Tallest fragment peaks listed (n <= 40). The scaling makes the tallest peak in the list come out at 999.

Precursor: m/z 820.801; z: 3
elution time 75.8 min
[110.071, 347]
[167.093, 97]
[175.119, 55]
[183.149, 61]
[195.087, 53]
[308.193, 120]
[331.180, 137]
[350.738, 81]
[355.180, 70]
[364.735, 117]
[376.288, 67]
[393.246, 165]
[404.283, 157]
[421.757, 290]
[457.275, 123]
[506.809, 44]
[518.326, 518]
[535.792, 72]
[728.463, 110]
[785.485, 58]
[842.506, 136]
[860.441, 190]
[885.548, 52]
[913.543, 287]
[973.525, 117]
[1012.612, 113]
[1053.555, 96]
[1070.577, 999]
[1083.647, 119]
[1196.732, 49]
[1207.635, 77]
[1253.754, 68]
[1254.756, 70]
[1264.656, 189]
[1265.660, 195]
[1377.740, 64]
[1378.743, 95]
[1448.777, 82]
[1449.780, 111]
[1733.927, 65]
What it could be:
1. GK(+304.21)LFYVPQRPYM(+15.99)TLGTLR [0.45]
2. (+304.21)-PVINGYRNK(+304.21)STFSVNR [0.20]
The fragments do not clearly separate these candidates.
Annotation, taking the likeliest candidate:
175.119,y1
457.275,b5 2+
506.809,b6 2+
885.548,a5
913.543,b5
1012.612,b6

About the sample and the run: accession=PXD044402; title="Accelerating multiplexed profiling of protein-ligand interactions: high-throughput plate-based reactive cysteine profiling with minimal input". Sample organism: Homo sapiens. Peptides were generated by digestion with trypsin. Instrument: Orbitrap Eclipse; fragmentation: HCD.